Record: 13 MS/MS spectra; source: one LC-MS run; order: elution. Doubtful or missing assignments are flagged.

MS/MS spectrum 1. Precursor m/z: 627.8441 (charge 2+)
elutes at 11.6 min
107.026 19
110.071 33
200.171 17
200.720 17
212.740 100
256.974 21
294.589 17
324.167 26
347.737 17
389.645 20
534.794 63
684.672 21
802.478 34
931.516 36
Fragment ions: 802.48 y6; 931.52 y7 +E; 534.79 y8^2+ +H; 324.17 b3 +SVH; 110.07 immonium H
Top candidate: SVHELEKSK[Acetyl]R - tentative, 50%; else SVHELEK[Acetyl]SKR - speculative, 35%

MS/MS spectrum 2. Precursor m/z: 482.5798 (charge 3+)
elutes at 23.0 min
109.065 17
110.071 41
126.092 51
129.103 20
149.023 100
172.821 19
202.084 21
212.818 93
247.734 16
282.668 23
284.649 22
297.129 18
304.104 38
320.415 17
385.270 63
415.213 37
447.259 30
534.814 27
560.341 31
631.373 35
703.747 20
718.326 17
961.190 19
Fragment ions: 447.26 y4; 560.34 y5 +I; 631.37 y6 +A; 284.65 b4^2+; 129.10 y1-H2O; 110.07 immonium H; 126.09 immonium K(ac)-NH3
Top candidate: HIM[Oxidation]K[Acetyl]SC[Carbamidomethyl]AISNVK - good, 85%; else another sequence or form - speculative, 15%
Modifications: oxidation on M3, acetylation on K4 and carbamidomethylation on C6 | Precursor mass error: +0.6 ppm | Order not shown by the fragments: H1-K4, S5-C6, S9-K12

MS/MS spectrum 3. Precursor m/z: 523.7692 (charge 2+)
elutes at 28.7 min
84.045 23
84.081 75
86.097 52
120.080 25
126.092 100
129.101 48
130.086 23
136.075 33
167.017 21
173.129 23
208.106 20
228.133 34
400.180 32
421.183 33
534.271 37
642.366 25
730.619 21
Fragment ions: 421.18 y3 +C[Carbamidomethyl]NK; 534.27 y4 +L; 400.18 b3 +DNK[Acetyl]; 129.10 y1-H2O; 130.09 y1-NH3; 84.08 immonium K-NH3; 86.10 immonium L/I; 126.09 immonium K(ac)-NH3
Top candidate: DNK[Acetyl]ILC[Carbamidomethyl]NK - good, 85%; else another sequence or form - speculative, 15%
Modifications: acetylation on K3 and carbamidomethylation on C6 | Precursor mass error: +1.2 ppm | Order not shown by the fragments: D1-K3, C6-K8

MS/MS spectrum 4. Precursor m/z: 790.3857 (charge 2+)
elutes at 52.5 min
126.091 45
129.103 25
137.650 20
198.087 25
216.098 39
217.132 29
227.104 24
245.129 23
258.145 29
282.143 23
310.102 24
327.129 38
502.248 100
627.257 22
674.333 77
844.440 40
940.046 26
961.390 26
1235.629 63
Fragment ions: 502.25 y4; 674.33 y6 +AT; 844.44 y7 +K[Acetyl]; 1235.63 y10 +PFF; 216.10 b2 +QS; 129.10 y1-H2O; 258.15 y2-H2O; 198.09 b2-H2O; 327.13 b3-H2O; 217.13 internal PF-CO; 227.10 internal EP; 245.13 internal PF; 126.09 immonium K(ac)-NH3
Top candidate: QSEPFFK[Acetyl]ATPEEK - good, 90%
Modifications: acetylation on K7 | Precursor mass error: +0.2 ppm | Order not shown by the fragments: Q1-S2, P4-F6, A8-T9, P10-K13

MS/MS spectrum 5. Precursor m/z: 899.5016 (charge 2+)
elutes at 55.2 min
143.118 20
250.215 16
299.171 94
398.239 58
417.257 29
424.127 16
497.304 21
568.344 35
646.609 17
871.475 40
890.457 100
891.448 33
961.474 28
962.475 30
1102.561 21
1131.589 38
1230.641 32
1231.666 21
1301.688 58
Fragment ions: 1230.64 y12; 299.17 b3 +GQL; 398.24 b4 +V; 568.34 b5 +K[Acetyl]; 143.12 immonium K(ac)
Top candidate: GQLVK[Acetyl]ALKSAAPEIETT - tentative, 60%; else another sequence or form - tentative, 40%

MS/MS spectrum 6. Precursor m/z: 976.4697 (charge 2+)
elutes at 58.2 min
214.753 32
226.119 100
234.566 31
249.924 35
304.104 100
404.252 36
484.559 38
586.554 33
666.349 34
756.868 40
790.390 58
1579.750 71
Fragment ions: 404.25 y3 +K[Acetyl]SK; 666.35 y5 +FD; 1579.75 y13; 790.39 y13^2+
Top candidate: SDK[Acetyl]PDMAEIEKFDK[Acetyl]SK - tentative, 45%; else [Acetyl]-SDKPDMAEIEKFDK[Acetyl]SK - speculative, 10%; else SDK[Acetyl]PDMAEIEKFDKSK[Acetyl] - speculative, 5%; else another sequence or form - tentative, 40%

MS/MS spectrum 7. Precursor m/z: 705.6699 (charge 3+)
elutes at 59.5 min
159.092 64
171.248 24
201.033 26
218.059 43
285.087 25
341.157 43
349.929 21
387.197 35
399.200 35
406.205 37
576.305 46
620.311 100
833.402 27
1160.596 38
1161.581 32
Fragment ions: 406.21 y4; 576.31 y5 +K[Acetyl]; 833.40 y7 +QE; 1160.60 y10 +VEV; 218.06 b2 +GC[Carbamidomethyl]; 159.09 immonium W
Top candidate: GC[Carbamidomethyl]WDSIHVVEVQEK[Acetyl]SSGR - good, 90%
Modifications: carbamidomethylation on C2 and acetylation on K14 | Precursor mass error: +1.3 ppm | Order not shown by the fragments: G1-C2, W3-V8, V9-V11, Q12-E13, S15-R18

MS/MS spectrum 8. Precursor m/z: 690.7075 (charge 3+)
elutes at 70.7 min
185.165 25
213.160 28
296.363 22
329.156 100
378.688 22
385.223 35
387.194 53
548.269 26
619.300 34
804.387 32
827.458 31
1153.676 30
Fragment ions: 548.27 y5; 619.30 y6 +A; 804.39 y8 +NA; 213.16 b2 +VL; 827.46 b7; 185.17 a2
Top candidate: VLVEDTK[Acetyl]VLVQNAAGSQEK - good, 90%
Modifications: acetylation on K7 | Precursor mass error: +0.1 ppm | Order not shown by the fragments: V1-L2, V3-K7, V8-Q11, N12-A13, G15-K19

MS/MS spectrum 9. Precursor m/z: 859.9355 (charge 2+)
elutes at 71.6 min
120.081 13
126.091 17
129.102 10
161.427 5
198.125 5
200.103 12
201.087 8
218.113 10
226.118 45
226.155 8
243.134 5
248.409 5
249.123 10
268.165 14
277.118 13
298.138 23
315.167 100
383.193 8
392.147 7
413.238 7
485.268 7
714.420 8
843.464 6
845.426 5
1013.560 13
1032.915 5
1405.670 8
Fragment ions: 218.11 y2 +QA; 315.17 y3 +P; 485.27 y4 +K[Acetyl]; 277.12 b2 +FE; 392.15 b3 +D; 200.10 y2-H2O; 201.09 y2-NH3; 298.14 y3-NH3; 249.12 a2; 198.13 internal PQ-CO; 226.12 internal PQ; 226.16 internal PK; 243.13 internal IE; 268.17 internal K[Acetyl]P; 413.24 internal IEK[Acetyl]; 714.42 internal PKFEVI; 120.08 immonium F; 126.09 immonium K(ac)-NH3
Top candidate: FEDPKFEVIEK[Acetyl]PQA - fair, 80%; else FEDPK[Acetyl]FEVIEKPQA - speculative, 10%

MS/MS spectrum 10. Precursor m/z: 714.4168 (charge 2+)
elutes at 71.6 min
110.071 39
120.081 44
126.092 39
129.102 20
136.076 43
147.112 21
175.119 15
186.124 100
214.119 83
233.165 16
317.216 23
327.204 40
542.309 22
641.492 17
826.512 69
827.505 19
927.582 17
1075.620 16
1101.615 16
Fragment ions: 147.11 y1 +K; 317.22 y2 +K[Acetyl]; 826.51 y7; 1101.62 y9 +FQ; 214.12 b2 +NV; 327.20 b3 +I; 129.10 y1-H2O; 542.31 y4-NH3; 186.12 a2; 120.08 immonium F; 126.09 immonium K(ac)-NH3
Top candidate: NVIFQPVAELK[Acetyl]K - good, 90%
Modifications: acetylation on K11 | Precursor mass error: +0.5 ppm | Order not shown by the fragments: N1-V2, F4-Q5, P6-L10

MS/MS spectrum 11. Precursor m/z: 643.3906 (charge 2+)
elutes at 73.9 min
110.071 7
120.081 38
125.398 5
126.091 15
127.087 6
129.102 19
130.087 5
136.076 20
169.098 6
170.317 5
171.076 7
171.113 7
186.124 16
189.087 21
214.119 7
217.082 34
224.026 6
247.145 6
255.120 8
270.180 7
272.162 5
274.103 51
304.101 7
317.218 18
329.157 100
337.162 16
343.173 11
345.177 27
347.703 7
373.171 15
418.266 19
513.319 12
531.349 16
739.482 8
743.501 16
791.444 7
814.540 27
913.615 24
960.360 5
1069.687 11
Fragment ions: 317.22 y2 +K[Acetyl]K; 418.27 y3 +T; 531.35 y4 +L; 743.50 y6 +VL; 814.54 y7 +A; 913.62 y8 +V; 1069.69 y10 +GV; 217.08 b2 +SE; 274.10 b3 +G; 373.17 b4 +V; 129.10 y1-H2O; 130.09 y1-NH3; 189.09 a2; 345.18 a4; 270.18 internal VVA; 126.09 immonium K(ac)-NH3
Top candidate: SEGVVAVLLTK[Acetyl]K - firm, 99%
Modifications: acetylation on K11 | Precursor mass error: +1.0 ppm | Order not shown by the fragments: S1-E2, V7-L8, K11-K12

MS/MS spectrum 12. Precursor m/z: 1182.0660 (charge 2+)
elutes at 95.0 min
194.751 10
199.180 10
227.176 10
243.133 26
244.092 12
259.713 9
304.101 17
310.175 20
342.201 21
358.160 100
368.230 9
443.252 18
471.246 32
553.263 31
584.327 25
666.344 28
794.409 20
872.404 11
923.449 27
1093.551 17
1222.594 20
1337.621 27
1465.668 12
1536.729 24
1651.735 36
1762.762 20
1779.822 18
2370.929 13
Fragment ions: 310.18 y2 +YK; 553.26 y4 +NE; 666.34 y5 +L; 794.41 y6 +Q; 923.45 y7 +E; 1093.55 y8 +K[Acetyl]; 1222.59 y9 +E; 1337.62 y10 +D; 1465.67 y11 +Q; 1536.73 y12 +A; 1651.74 y13 +D; 1779.82 y14 +Q; 243.13 b2 +LE; 358.16 b3 +D; 471.25 b4 +L; 584.33 b5 +L; 1762.76 y14-NH3; 443.25 a4; 199.18 internal LL-CO; 227.18 internal LL; 244.09 internal QD; 342.20 internal DLL
Top candidate: LEDLLQDAQDEK[Acetyl]EQLNEYK - firm, 99%
Modifications: acetylation on K12 | Precursor mass error: -0.1 ppm | Order not shown by the fragments: L1-E2, N16-E17, Y18-K19

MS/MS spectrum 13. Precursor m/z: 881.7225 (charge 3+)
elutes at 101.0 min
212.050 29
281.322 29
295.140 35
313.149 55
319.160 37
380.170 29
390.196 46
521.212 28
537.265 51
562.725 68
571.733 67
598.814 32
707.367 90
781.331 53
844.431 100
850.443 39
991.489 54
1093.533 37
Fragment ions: 319.16 y3 +GDK; 390.20 y4 +A; 537.27 y5 +F; 707.37 y6 +K[Acetyl]; 844.43 y7 +H; 991.49 y8 +F; 313.15 b3 +PSQ; 781.33 b7; 521.21 b9^2+ +ME; 571.73 b10^2+ +T; 295.14 b3-H2O; 562.73 b10-H2O^2+
Top candidate: PSQMEHAMETMMFTFHK[Acetyl]FAGDK - good, 90%
Modifications: acetylation on K17 | Precursor mass error: +1.2 ppm | Order not shown by the fragments: P1-Q3, M4-A7, M8-E9, M11-T14, G20-K22

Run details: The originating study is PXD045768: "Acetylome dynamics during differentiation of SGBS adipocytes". The specimen is from Homo sapiens. For digestion, trypsin was used. Instrument for these spectra: Q Exactive HF.